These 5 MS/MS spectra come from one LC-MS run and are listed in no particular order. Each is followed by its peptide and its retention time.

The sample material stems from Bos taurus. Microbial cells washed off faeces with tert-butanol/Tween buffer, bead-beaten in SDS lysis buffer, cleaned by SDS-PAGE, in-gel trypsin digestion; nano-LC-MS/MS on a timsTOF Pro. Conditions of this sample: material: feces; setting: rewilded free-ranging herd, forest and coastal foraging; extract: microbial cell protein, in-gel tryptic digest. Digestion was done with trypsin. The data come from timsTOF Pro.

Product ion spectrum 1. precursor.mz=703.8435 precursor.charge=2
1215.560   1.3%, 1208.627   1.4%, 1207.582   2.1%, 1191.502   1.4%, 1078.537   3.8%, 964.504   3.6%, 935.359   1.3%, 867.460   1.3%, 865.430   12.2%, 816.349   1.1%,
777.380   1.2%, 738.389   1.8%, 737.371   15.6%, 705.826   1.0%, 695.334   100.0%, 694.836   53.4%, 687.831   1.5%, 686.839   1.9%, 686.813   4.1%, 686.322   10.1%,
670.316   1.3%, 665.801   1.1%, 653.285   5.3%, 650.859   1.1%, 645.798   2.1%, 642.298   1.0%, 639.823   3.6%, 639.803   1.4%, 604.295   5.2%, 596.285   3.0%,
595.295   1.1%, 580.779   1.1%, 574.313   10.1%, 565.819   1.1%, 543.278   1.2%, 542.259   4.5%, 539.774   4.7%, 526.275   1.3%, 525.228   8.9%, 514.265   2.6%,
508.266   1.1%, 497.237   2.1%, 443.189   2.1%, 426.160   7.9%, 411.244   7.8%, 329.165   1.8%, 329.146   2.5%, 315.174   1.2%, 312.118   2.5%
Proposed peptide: QAQ[+0.9840]NVQYYHVR
Probability: 99%
Alternatives: nothing close
Peak annotations:
1215.560   1.3% none, 1208.627   1.4% none, 1207.582   2.1% y9, 1191.502   1.4% none, 1078.537   3.8% y8, 964.504   3.6% y7, 935.359   1.3% none, 867.460   1.3% none, 865.430   12.2% y6, 816.349   1.1% b7-NH3,
777.380   1.2% none, 738.389   1.8% none, 737.371   15.6% y5, 705.826   1.0% none, 695.334   100.0% parent-NH3++, 694.836   53.4% parent-H2O++, 687.831   1.5% none, 686.839   1.9% none, 686.813   4.1% none, 686.322   10.1% none,
670.316   1.3% b6, 665.801   1.1% none, 653.285   5.3% b6-NH3, 650.859   1.1% none, 645.798   2.1% none, 642.298   1.0% none, 639.823   3.6% y10++, 639.803   1.4% none, 604.295   5.2% y9++, 596.285   3.0% none,
595.295   1.1% none, 580.779   1.1% none, 574.313   10.1% y4, 565.819   1.1% none, 543.278   1.2% none, 542.259   4.5% b5, 539.774   4.7% y8++, 526.275   1.3% none, 525.228   8.9% b5-NH3, 514.265   2.6% a5,
508.266   1.1% none, 497.237   2.1% none, 443.189   2.1% b4, 426.160   7.9% b4-NH3, 411.244   7.8% y3, 329.165   1.8% none, 329.146   2.5% b3, 315.174   1.2% none, 312.118   2.5% b3-NH3
Retention time: 16.0 min

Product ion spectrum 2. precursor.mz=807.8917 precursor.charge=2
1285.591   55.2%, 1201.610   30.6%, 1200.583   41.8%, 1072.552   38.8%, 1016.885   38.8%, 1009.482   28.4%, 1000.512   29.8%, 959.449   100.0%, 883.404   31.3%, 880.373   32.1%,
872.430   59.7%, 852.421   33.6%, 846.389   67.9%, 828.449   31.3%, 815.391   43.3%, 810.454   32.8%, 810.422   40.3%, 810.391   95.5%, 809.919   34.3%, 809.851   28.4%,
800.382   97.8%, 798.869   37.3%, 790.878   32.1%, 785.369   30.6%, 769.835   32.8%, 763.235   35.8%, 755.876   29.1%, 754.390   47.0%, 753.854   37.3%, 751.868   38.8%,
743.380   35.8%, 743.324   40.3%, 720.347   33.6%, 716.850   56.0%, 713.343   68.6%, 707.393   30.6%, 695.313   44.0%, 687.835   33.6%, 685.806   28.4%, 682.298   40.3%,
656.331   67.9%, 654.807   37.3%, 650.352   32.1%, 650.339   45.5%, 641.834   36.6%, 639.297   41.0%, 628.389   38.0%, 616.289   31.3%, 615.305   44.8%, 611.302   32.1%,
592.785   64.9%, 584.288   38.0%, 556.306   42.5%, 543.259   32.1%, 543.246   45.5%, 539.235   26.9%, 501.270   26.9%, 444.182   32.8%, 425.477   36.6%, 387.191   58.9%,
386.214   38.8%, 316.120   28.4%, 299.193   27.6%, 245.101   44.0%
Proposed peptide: GEQ[+0.9840]VQLSGTVYNYR
Probability: 85%
Alternatives: GEQVQ[+0.9840]LSGTVYNYR, probability 15%
Peak annotations, assuming the first:
1285.591   55.2% none, 1201.610   30.6% none, 1200.583   41.8% y10, 1072.552   38.8% y9, 1016.885   38.8% none, 1009.482   28.4% none, 1000.512   29.8% b10, 959.449   100.0% y8, 883.404   31.3% b9-H2O, 880.373   32.1% none,
872.430   59.7% y7, 852.421   33.6% none, 846.389   67.9% none, 828.449   31.3% none, 815.391   43.3% y6, 810.454   32.8% none, 810.422   40.3% none, 810.391   95.5% none, 809.919   34.3% none, 809.851   28.4% none,
800.382   97.8% b8, 798.869   37.3% none, 790.878   32.1% none, 785.369   30.6% none, 769.835   32.8% none, 763.235   35.8% none, 755.876   29.1% none, 754.390   47.0% none, 753.854   37.3% none, 751.868   38.8% none,
743.380   35.8% none, 743.324   40.3% none, 720.347   33.6% none, 716.850   56.0% none, 713.343   68.6% none, 707.393   30.6% none, 695.313   44.0% none, 687.835   33.6% none, 685.806   28.4% none, 682.298   40.3% none,
656.331   67.9% b6, 654.807   37.3% none, 650.352   32.1% none, 650.339   45.5% y11++, 641.834   36.6% y11-NH3++, 639.297   41.0% b6-NH3, 628.389   38.0% none, 616.289   31.3% none, 615.305   44.8% none, 611.302   32.1% none,
592.785   64.9% none, 584.288   38.0% none, 556.306   42.5% none, 543.259   32.1% none, 543.246   45.5% b5, 539.235   26.9% none, 501.270   26.9% none, 444.182   32.8% none, 425.477   36.6% none, 387.191   58.9% none,
386.214   38.8% none, 316.120   28.4% b3, 299.193   27.6% none, 245.101   44.0% none
Retention time: 38.1 min

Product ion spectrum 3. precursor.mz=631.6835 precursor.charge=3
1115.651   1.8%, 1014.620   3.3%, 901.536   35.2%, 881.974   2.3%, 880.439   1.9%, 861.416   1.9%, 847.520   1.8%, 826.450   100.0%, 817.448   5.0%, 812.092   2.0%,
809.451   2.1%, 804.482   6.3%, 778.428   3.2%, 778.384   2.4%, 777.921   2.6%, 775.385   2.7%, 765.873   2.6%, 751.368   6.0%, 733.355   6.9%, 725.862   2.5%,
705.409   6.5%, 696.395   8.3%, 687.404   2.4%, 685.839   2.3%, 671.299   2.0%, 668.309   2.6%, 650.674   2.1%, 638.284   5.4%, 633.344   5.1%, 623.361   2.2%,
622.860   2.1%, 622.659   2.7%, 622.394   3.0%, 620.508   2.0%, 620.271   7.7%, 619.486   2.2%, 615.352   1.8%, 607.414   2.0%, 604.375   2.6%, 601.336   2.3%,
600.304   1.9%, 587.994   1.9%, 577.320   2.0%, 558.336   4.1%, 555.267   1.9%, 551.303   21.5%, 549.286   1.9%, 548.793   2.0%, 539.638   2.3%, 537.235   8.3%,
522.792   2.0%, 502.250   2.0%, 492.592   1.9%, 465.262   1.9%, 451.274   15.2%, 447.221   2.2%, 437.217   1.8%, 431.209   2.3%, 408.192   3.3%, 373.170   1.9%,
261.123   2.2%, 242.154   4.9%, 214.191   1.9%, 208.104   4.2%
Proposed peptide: LQPYFQ[+0.9840]TLPVTTKLDK
Probability: 99%
Alternatives: nothing close
Peak annotations:
1115.651   1.8% y10, 1014.620   3.3% y9, 901.536   35.2% y8, 881.974   2.3% y15-NH3++, 880.439   1.9% none, 861.416   1.9% b7-H2O, 847.520   1.8% none, 826.450   100.0% y14++, 817.448   5.0% y14-H2O++, 812.092   2.0% none,
809.451   2.1% none, 804.482   6.3% y7, 778.428   3.2% y13++ iso1, 778.384   2.4% b6, 777.921   2.6% y13++, 775.385   2.7% none, 765.873   2.6% none, 751.368   6.0% internal PYFQ[+0.9840]TL, 733.355   6.9% none, 725.862   2.5% none,
705.409   6.5% y6, 696.395   8.3% y12++, 687.404   2.4% y6-H2O, 685.839   2.3% none, 671.299   2.0% none, 668.309   2.6% none, 650.674   2.1% none, 638.284   5.4% internal PYFQ[+0.9840]T, 633.344   5.1% none, 623.361   2.2% y11++ iso1,
622.860   2.1% y11++, 622.659   2.7% none, 622.394   3.0% none, 620.508   2.0% none, 620.271   7.7% none, 619.486   2.2% none, 615.352   1.8% none, 607.414   2.0% none, 604.375   2.6% y5, 601.336   2.3% none,
600.304   1.9% none, 587.994   1.9% none, 577.320   2.0% none, 558.336   4.1% y10++, 555.267   1.9% none, 551.303   21.5% y14+++, 549.286   1.9% none, 548.793   2.0% none, 539.638   2.3% none, 537.235   8.3% internal PYFQ[+0.9840],
522.792   2.0% none, 502.250   2.0% none, 492.592   1.9% none, 465.262   1.9% none, 451.274   15.2% y8++, 447.221   2.2% none, 437.217   1.8% none, 431.209   2.3% none, 408.192   3.3% internal PYF, 373.170   1.9% none,
261.123   2.2% internal PY, 242.154   4.9% b2, 214.191   1.9% none, 208.104   4.2% none
Retention time: 54.3 min

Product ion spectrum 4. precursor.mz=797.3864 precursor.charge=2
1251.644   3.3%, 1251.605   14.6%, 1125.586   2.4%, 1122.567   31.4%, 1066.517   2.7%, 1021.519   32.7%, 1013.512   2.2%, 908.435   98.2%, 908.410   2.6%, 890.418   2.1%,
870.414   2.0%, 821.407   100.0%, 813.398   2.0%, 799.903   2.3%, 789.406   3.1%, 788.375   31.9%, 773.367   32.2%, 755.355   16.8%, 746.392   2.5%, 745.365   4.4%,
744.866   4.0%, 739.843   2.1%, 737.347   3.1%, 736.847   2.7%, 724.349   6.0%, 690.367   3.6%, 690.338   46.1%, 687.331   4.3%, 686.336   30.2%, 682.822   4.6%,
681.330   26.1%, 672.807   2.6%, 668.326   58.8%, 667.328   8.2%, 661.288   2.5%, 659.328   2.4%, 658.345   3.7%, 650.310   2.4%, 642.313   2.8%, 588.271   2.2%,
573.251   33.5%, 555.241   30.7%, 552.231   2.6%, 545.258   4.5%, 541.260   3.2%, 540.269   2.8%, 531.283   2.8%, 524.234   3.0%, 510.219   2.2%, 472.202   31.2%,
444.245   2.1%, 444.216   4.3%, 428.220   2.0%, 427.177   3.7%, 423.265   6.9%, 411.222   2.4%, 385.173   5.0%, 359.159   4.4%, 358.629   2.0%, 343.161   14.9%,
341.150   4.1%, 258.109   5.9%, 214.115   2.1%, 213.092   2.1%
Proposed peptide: DVQQ[+0.9840]TLSPGDELYK
Probability: 99%
Alternatives: nothing close
Peak annotations:
1251.644   3.3% none, 1251.605   14.6% y11, 1125.586   2.4% none, 1122.567   31.4% y10, 1066.517   2.7% none, 1021.519   32.7% y9, 1013.512   2.2% none, 908.435   98.2% y8, 908.410   2.6% none, 890.418   2.1% y8-H2O,
870.414   2.0% b8, 821.407   100.0% y7, 813.398   2.0% none, 799.903   2.3% none, 789.406   3.1% none, 788.375   31.9% parent-H2O++, 773.367   32.2% b7, 755.355   16.8% b7-H2O, 746.392   2.5% none, 745.365   4.4% none,
744.866   4.0% none, 739.843   2.1% none, 737.347   3.1% none, 736.847   2.7% none, 724.349   6.0% y6, 690.367   3.6% none, 690.338   46.1% y12++, 687.331   4.3% none, 686.336   30.2% b6, 682.822   4.6% none,
681.330   26.1% y12-H2O++, 672.807   2.6% none, 668.326   58.8% b6-H2O, 667.328   8.2% y5, 661.288   2.5% none, 659.328   2.4% none, 658.345   3.7% none, 650.310   2.4% none, 642.313   2.8% none, 588.271   2.2% none,
573.251   33.5% b5, 555.241   30.7% b5-H2O, 552.231   2.6% none, 545.258   4.5% a5, 541.260   3.2% none, 540.269   2.8% none, 531.283   2.8% none, 524.234   3.0% none, 510.219   2.2% none, 472.202   31.2% b4,
444.245   2.1% none, 444.216   4.3% none, 428.220   2.0% none, 427.177   3.7% none, 423.265   6.9% y3, 411.222   2.4% none, 385.173   5.0% none, 359.159   4.4% internal QQ[+0.9840]T, 358.629   2.0% none, 343.161   14.9% b3,
341.150   4.1% none, 258.109   5.9% internal QQ[+0.9840], 214.115   2.1% none, 213.092   2.1% none
Retention time: 41.8 min

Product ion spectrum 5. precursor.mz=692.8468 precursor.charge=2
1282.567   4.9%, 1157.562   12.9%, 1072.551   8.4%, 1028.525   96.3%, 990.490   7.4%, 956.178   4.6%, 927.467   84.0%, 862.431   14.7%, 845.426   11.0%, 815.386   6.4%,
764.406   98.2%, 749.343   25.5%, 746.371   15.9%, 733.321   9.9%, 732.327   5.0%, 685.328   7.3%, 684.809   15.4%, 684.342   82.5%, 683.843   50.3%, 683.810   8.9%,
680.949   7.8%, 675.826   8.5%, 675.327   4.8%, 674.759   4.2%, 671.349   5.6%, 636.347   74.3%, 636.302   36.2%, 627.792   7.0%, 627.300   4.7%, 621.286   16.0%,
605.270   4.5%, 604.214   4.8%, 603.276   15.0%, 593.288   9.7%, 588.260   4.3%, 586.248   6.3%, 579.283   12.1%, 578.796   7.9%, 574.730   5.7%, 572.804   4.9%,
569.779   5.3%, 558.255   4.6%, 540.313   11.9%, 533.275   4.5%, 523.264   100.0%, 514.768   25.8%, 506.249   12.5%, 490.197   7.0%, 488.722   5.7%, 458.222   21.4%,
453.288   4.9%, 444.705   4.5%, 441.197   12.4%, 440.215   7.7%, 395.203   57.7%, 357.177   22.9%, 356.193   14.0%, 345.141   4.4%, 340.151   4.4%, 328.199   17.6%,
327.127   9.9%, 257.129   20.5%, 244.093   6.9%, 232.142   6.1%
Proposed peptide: INQ[+0.9840]TYQLQYGR
Probability: 85%
Alternatives: IN[+0.9840]QTYQLQYGR, probability 10%
Peak annotations, assuming the first:
1282.567   4.9% none, 1157.562   12.9% y9, 1072.551   8.4% none, 1028.525   96.3% y8, 990.490   7.4% b8, 956.178   4.6% none, 927.467   84.0% y7, 862.431   14.7% b7, 845.426   11.0% none, 815.386   6.4% none,
764.406   98.2% y6, 749.343   25.5% b6, 746.371   15.9% none, 733.321   9.9% none, 732.327   5.0% b6-NH3, 685.328   7.3% none, 684.809   15.4% none, 684.342   82.5% parent-NH3++, 683.843   50.3% parent-H2O++, 683.810   8.9% none,
680.949   7.8% none, 675.826   8.5% none, 675.327   4.8% none, 674.759   4.2% none, 671.349   5.6% none, 636.347   74.3% y5, 636.302   36.2% y10++, 627.792   7.0% y10-NH3++, 627.300   4.7% y10-H2O++, 621.286   16.0% b5,
605.270   4.5% none, 604.214   4.8% none, 603.276   15.0% b5-H2O, 593.288   9.7% none, 588.260   4.3% none, 586.248   6.3% none, 579.283   12.1% y9++, 578.796   7.9% none, 574.730   5.7% none, 572.804   4.9% none,
569.779   5.3% none, 558.255   4.6% none, 540.313   11.9% none, 533.275   4.5% internal YQLQ, 523.264   100.0% y4, 514.768   25.8% y8++, 506.249   12.5% y8-NH3++, 490.197   7.0% none, 488.722   5.7% none, 458.222   21.4% b4,
453.288   4.9% none, 444.705   4.5% none, 441.197   12.4% b4-NH3, 440.215   7.7% b4-H2O, 395.203   57.7% y3, 357.177   22.9% b3, 356.193   14.0% none, 345.141   4.4% internal NQ[+0.9840]T, 340.151   4.4% b3-NH3, 328.199   17.6% none,
327.127   9.9% none, 257.129   20.5% none, 244.093   6.9% internal NQ[+0.9840], 232.142   6.1% y2
Retention time: 29.4 min